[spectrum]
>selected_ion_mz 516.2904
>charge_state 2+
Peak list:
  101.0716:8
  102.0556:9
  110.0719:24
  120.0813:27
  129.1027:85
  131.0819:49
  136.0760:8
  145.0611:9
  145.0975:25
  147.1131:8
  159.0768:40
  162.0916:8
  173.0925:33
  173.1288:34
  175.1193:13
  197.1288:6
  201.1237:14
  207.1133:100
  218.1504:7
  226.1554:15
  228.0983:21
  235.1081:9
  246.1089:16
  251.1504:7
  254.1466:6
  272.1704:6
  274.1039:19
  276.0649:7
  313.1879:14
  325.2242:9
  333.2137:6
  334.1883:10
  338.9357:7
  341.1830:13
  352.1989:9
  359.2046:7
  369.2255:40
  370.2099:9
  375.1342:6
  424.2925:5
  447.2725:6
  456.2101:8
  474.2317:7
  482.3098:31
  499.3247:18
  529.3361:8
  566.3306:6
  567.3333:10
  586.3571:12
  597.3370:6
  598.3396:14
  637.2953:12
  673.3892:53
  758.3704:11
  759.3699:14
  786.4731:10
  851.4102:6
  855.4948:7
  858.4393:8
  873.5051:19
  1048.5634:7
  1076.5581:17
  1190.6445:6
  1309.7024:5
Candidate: SASLSSPALAK, probability 0.99
Chemical formula: C44H78N12O16 | Monoisotopic mass: 1030.5659 Da | Mass error: +0.4 ppm | Explained intensity: 36% | Bond coverage: 7 of 10 | From protein: Treacle protein (Tcof1, O08784) | Residues: 588-598 | Observed mass: 1030.566 Da | Termini: one end was not made by the enzyme
Peak identities:
147.1131 → y1+
218.1504 → y2+
499.3247 → y5+
586.3571 → y6+
673.3892 → y7+
786.4731 → y8+
873.5051 → y9+
159.0768 → b2+
246.1089 → b3+
129.1027 → y1-H2O+
201.1237 → y2-NH3+
855.4948 → y9-H2O+
228.0983 → b3-H2O+
341.1830 → b4-H2O+
131.0819 → a2+

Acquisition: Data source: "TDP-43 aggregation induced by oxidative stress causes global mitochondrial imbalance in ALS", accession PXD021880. Organism: Mus musculus. Digestion enzyme: trypsin. Mass spectrometer: Q Exactive HF. Where isotope peaks gave a fragment's charge, it was converted to its singly charged m/z.